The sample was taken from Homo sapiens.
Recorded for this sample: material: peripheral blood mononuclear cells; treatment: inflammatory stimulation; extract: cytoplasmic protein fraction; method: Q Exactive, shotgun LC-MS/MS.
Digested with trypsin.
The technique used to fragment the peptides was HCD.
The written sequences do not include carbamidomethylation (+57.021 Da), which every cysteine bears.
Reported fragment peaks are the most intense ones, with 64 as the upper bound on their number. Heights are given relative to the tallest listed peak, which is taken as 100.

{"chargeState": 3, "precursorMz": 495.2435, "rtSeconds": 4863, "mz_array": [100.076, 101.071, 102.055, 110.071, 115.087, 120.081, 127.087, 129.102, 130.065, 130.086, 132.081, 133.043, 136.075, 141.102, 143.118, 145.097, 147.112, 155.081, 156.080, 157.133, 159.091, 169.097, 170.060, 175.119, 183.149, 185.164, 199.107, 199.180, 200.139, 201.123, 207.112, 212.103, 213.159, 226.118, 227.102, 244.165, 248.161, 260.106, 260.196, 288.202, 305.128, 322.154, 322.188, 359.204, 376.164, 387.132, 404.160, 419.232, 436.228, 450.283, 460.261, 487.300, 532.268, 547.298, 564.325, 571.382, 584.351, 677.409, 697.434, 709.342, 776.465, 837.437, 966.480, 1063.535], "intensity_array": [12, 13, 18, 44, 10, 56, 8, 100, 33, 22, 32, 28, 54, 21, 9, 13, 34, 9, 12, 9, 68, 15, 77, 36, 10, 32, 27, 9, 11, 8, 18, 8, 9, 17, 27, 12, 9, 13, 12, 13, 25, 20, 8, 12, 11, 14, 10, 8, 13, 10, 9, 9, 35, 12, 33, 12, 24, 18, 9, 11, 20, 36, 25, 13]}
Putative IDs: {"WYAPECINFRK": "99%"}
PTMs: only the fixed ones | Calculated mass: 1482.7078 Da | Error: +0.6 ppm | Share of listed intensity explained: 44% | Source protein: Tyrosine-protein kinase ZAP-70 (ZAP70, P43403) | Species: Homo sapiens | Order not shown by the fragments: W1-A3, F9-R10
Peaks accounted for:
- y1 +K, 147.112
- y3 +FR, 450.283
- y4 +N, 564.325
- y5 +I, 677.409
- y6 +C, 837.437
- y7 +E, 966.480
- y8 +P, 1063.535
- y8²⁺, 532.268
- y1-H2O, 129.102
- y1-NH3, 130.086
- y4-NH3, 547.298
- a2, 322.154
- internal PEC, 387.132
- imm(E), 102.055
- imm(F), 120.081
- imm(C(cam)), 133.043
- imm(Y), 136.075
- imm(W), 159.091